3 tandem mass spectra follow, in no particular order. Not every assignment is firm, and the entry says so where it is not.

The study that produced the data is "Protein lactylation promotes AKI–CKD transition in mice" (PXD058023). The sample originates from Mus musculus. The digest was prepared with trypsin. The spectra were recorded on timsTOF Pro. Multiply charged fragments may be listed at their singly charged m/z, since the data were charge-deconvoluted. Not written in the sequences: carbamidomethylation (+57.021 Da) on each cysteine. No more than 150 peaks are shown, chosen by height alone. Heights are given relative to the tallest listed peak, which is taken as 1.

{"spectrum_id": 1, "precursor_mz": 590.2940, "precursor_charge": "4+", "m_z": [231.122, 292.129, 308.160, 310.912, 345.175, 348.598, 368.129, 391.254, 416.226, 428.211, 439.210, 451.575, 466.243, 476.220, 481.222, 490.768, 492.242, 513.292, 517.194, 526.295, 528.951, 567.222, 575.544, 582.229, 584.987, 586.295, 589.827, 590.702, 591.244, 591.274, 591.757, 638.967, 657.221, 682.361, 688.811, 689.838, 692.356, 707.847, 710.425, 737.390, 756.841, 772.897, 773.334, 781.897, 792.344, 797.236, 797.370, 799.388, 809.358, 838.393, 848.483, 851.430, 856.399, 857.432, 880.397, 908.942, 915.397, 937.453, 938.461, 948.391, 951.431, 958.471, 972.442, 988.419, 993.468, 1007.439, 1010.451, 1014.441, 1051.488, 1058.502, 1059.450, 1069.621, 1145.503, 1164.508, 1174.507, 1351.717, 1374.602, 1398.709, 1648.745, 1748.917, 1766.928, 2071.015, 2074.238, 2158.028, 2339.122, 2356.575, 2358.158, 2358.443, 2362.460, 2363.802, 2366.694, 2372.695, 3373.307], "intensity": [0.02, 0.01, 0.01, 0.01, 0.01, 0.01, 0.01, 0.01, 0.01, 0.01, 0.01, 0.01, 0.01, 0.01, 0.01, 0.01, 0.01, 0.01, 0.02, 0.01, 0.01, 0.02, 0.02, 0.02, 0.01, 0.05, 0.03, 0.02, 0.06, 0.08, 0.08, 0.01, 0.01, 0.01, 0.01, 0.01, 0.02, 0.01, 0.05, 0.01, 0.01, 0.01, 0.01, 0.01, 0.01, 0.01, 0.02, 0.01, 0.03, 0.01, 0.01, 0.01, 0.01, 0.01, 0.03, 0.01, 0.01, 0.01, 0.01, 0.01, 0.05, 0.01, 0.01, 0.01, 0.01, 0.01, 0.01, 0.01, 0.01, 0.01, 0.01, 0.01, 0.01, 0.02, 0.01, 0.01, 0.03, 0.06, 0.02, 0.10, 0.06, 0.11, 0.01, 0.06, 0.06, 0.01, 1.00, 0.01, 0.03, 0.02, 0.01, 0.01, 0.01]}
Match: K[+72.0211]SGVTDHYALDDHHALHLTR [toss-up, 40%]
Explained peaks:
y18 2071.015
y12 1398.709
y19 2158.028
y6 710.425
b12 1374.602
b14 1648.745
b7 797.370
y4 526.295
y16³⁺ 638.967
b3 345.175
b9-NH3 1014.441

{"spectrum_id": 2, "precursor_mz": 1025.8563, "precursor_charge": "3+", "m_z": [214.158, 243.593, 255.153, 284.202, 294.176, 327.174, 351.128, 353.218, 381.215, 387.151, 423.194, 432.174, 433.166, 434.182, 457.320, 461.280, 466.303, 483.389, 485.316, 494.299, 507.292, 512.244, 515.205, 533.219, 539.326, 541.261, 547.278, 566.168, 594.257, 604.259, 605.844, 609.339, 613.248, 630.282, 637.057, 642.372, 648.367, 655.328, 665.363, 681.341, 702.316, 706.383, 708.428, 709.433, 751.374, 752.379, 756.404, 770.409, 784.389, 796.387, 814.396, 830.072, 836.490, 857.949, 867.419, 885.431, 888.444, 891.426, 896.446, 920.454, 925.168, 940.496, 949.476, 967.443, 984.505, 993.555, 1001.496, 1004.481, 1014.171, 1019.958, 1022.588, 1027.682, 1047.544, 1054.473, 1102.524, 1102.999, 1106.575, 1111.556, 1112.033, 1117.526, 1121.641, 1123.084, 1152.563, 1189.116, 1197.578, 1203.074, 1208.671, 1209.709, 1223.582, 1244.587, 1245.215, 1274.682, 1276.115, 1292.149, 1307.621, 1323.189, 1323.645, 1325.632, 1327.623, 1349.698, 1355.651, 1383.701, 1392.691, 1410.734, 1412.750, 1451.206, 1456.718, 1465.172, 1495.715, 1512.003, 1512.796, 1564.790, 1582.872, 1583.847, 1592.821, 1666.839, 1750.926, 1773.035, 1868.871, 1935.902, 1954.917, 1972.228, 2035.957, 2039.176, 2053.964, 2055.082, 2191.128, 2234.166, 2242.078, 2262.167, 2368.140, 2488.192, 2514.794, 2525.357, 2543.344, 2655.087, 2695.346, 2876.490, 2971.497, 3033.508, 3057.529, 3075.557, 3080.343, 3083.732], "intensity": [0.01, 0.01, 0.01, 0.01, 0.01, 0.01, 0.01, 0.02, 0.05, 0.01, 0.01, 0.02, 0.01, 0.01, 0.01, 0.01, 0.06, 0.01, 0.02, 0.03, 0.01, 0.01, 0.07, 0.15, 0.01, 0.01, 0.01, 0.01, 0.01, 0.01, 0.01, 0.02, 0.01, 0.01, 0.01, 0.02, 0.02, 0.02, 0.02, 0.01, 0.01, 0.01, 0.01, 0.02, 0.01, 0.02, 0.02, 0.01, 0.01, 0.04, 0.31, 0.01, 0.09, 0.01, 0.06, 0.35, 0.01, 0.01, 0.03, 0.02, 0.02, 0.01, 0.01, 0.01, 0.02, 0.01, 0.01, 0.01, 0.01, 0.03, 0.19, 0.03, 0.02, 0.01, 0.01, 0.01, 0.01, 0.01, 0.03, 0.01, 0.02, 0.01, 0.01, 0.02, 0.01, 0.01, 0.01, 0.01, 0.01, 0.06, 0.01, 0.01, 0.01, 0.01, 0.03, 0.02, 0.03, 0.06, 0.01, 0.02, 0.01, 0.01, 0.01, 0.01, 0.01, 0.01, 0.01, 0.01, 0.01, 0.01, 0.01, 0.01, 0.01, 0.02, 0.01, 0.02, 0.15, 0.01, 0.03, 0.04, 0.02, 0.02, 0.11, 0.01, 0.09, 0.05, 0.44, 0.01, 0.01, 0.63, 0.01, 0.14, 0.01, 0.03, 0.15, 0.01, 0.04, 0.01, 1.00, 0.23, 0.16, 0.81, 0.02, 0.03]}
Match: DSTQTPAIAPQSQPAATDSSVSVQK[+86.0368]LSFK [very likely, 85%]
Error: +2.0 ppm
Share of listed intensity explained: 58%
Bond coverage: 17 of 28
Protein's organism: Mus musculus
Order taken from the database: D1-Q4, A7-I8, Q11-S12, P14-A16, S22-V23, S27-K29
Explained peaks:
p 3075.557
y21 2262.167
y20 2191.128
b9 885.431
b8 814.396
y8 1022.588
y24 2543.344
y16 1750.926
b5 533.219
b21-H2O 2035.957
b21 2053.964
y6 836.490
b5-H2O 515.205
b13 1325.632
b9-H2O 867.419
y3 381.215
b8-H2O 796.387
b26 2695.346
y24-H2O 2525.357
y4 494.299
b13-H2O 1307.621
internal PAIA 353.218
b20 1954.917
y13²⁺ 756.404
b4 432.174
y19²⁺ 1047.544
y11²⁺ 648.367
y5 708.428
b24 2368.140
b6-NH3 613.248
y21-NH3²⁺ 1123.084
b28-NH3²⁺ 1456.718
b6 630.282
b12 1197.578
y12 1410.734

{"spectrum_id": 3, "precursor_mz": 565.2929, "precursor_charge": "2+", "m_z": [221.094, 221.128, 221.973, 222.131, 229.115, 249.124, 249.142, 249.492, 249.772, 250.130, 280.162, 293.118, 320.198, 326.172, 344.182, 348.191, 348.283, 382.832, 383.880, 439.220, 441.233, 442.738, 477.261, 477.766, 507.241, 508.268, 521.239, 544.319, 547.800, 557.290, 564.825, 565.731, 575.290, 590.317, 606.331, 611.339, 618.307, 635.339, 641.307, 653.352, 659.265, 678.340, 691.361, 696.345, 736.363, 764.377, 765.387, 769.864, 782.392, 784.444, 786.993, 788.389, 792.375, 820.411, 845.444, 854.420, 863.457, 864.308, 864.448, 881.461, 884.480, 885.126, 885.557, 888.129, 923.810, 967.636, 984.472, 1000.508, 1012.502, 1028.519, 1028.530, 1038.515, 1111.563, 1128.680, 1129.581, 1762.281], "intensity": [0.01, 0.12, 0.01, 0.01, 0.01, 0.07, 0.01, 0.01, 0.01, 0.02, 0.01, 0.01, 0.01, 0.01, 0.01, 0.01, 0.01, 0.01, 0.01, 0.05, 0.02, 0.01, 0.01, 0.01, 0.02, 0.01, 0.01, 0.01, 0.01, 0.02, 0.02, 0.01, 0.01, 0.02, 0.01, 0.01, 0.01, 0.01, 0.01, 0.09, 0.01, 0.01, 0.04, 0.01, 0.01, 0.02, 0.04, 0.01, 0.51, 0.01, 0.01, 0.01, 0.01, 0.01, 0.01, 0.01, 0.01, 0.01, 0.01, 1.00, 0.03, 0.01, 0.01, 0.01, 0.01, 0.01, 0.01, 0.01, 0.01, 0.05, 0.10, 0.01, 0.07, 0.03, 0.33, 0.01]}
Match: TFVEK[+86.0368]YEK [very likely, 90%]
Error: +0.8 ppm
Share of listed intensity explained: 80%
Bond coverage: 6 of 7
Protein's organism: Mus musculus
Order taken from the database: E7-K8
Explained peaks:
y6 881.461
y5 782.392
p 1129.581
a2 221.128
y7 1028.530
y4 653.352
b2 249.124
y3 439.220
b5 691.361
y6²⁺ 441.233
internal FVEK[+86.0368] 590.317
y5-H2O 764.377
internal EK[+86.0368]Y 507.241
y6-H2O 863.457
b3 348.191
a3 320.198
a2 isotope 222.131
internal EK[+86.0368]-H2O 326.172
b6 854.420
y4-H2O 635.339
internal EK[+86.0368] 344.182